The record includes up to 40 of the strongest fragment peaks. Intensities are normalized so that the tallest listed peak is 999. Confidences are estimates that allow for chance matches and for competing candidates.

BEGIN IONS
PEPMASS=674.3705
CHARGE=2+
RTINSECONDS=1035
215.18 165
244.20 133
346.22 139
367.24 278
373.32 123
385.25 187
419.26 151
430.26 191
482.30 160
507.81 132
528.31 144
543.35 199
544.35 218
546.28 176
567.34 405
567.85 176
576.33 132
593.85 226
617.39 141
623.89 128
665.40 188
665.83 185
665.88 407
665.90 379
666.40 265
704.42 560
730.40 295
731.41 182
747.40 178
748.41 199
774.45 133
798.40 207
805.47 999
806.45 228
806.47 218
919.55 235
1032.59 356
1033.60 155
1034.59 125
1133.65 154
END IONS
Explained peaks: 373.32 = y3 +ILK, 617.39 = y5 +DE, 704.42 = y6 +S, 805.47 = y7 +T, 1032.59 = y9 +NL, 1133.65 = y10 +T, 567.34 = y10(2+), 623.89 = y11(2+) +L, 215.18 = b2 +TL, 430.26 = b4 +TN, 543.35 = b5 +L, 665.40 = p-H2O(2+), 806.45 = y7+i, 1033.60 = y9+i
Sequences that fit: {"TLTNLTSDEILK": "firm, 99%"}
Modifications: none
Molecular formula: C58H102N14O22
Organism: Saccharomyces cerevisiae
Neutral mass: 1346.726 Da
Stretches of unproven order: D8-E9, I10-K12

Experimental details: Organism: Saccharomyces cerevisiae. The sample: strain: BY4741; material: isolated vacuoles; genotype: vps35 deletion; time: stationary phase. Digested with trypsin. The fragment scans are low resolution (about ±0.5 m/z).